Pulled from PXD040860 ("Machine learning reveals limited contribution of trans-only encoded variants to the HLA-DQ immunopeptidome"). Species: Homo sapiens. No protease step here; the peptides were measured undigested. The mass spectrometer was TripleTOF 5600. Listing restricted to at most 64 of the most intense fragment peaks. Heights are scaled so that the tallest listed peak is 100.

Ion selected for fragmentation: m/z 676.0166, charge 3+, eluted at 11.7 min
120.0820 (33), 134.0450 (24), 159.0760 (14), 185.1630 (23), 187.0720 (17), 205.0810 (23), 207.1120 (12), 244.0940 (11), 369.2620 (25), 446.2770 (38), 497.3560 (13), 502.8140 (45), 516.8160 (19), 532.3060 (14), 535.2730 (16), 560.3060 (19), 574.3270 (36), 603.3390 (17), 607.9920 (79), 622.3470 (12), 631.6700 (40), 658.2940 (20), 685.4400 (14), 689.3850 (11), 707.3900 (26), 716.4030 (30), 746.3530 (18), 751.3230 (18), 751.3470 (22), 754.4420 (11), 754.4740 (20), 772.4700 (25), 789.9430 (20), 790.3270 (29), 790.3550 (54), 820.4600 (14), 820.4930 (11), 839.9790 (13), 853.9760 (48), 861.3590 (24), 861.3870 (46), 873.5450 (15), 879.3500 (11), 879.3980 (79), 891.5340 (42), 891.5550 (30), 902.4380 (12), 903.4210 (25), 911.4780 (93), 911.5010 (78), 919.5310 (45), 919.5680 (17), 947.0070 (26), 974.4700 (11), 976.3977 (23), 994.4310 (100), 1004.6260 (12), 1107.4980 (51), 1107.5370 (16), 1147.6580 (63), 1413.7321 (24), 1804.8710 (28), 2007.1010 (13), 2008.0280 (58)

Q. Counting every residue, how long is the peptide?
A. 17 residues in total.

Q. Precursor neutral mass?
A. First m/z − 1.00728, then × 3: 2025.028 Da.

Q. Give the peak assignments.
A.
120.08 Imm-F
134.05 y1+
185.16 a2+
187.07 y2-H2O+
205.08 y2+
244.09 int. DQ
369.26 b3+
497.36 b4+
516.82 b9++
574.33 b10++
685.44 b6+
707.39 b12-H2O++
716.40 b12++
751.35 y6+
754.44 b7-H2O+
772.47 b7+
789.94 b13++
853.98 b14++
861.39 y7-H2O+
879.40 y7+
911.48 b15++
919.53 b8+
947.01 b16++
976.40 y8-H2O+
994.43 y8+
1107.50 y9+
1147.66 b10+

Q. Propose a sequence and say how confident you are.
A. LVRKTSSFLDQRFQDAD
Reliability: 0.99

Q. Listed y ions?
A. y1, y2, y6, y7, y8 and y9.

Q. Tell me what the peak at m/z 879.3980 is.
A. m/z: 879.3980 | Ion: y7+ | Description: the last 7 residues (QRFQDAD), charge 1+